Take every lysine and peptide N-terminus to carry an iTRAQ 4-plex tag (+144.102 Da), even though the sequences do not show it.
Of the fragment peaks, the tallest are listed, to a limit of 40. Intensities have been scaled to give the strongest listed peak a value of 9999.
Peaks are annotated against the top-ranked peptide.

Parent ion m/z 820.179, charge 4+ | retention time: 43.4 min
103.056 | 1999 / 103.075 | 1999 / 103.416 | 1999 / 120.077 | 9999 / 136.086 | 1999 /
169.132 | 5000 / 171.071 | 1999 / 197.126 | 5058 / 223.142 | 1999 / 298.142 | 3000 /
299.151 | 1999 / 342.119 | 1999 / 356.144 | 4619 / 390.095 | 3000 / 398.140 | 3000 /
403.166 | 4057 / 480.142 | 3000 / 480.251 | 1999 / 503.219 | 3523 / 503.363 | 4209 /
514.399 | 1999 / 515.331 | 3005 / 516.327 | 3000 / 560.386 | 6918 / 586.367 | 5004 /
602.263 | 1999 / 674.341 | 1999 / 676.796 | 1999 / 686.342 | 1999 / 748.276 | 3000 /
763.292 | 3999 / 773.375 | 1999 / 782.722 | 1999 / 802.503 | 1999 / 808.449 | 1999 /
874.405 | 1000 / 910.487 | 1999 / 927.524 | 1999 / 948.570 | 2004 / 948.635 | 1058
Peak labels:
298.142,int. APE
503.363,y3
515.331,b4
560.386,y4
586.367,b5
802.503,y6
910.487,y16++
Best match: LTVGAPEDDSDITPVVSESSANFIEGLVK, 90%
Molecular formula: C138[13C]6H233N33[15N]2O51
Cleavages seen: 6 of 28
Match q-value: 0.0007
Source protein: NADP-dependent glyceraldehyde-3-phosphate dehydrogenase (COLO4_18782, A0A1R3J7Y7)
Protein positions: 325-353
Neutral mass: 3276.687 Da
Order taken from the database: L1-G4, P6-T13, P14-F23, I24-E25, L27-K29

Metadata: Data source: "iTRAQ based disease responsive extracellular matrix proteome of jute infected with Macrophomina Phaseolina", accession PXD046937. Biological source: Corchorus olitorius. The sample: run type: fraction series; material: seedling extracellular matrix; extract: CaCl2-extracted cell wall proteins; itraq mix: uninfected control (114), Macrophomina phaseolina infected 24 h (115), 48 h (116), 96 h (117); fraction: SCX fraction 6. Digestion protease: trypsin. The mass spectrometer used for acquisition was TripleTOF 6600.